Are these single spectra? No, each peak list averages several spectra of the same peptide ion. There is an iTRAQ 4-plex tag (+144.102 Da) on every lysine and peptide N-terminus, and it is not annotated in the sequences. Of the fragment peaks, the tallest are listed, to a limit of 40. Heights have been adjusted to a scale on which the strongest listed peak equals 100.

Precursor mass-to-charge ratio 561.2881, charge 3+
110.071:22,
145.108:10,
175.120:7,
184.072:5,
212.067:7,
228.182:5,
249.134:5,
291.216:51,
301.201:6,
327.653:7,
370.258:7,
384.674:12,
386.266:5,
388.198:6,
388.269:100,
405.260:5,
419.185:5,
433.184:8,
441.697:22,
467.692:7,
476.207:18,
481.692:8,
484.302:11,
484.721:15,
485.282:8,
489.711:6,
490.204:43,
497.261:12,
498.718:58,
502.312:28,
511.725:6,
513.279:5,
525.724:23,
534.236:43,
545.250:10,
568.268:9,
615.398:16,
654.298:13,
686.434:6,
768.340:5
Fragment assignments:
388.269	y(2)+
498.718	b(7)++
291.216	y(1)+
490.204	b(7)-NH3++
534.236	b(8)++
502.312	y(3)+
525.724	b(8)-NH3++
110.071	imm H
441.697	b(6)++
615.398	y(4)+
654.298	b(4)+
497.261	a(3)+
384.674	b(5)++
484.302	y(3)-H2O+
145.108	intact tag
485.282	y(3)-NH3+
433.184	b(6)-NH3++
370.258	y(2)-H2O+
327.653	b(4)++
388.198	b(2)+
489.711	b(7)-H2O++
686.434	y(5)+
768.340	b(5)+
Putative IDs:
1. ENHENNNAINPK (99%)
Chemical formula: C64[13C]6H112N22[15N]2O24
Calculated monoisotopic mass: 1680.8423 Da
Intensity explained: 80%

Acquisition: Biological source: Plasmodium falciparum. Fragmentation type: HCD.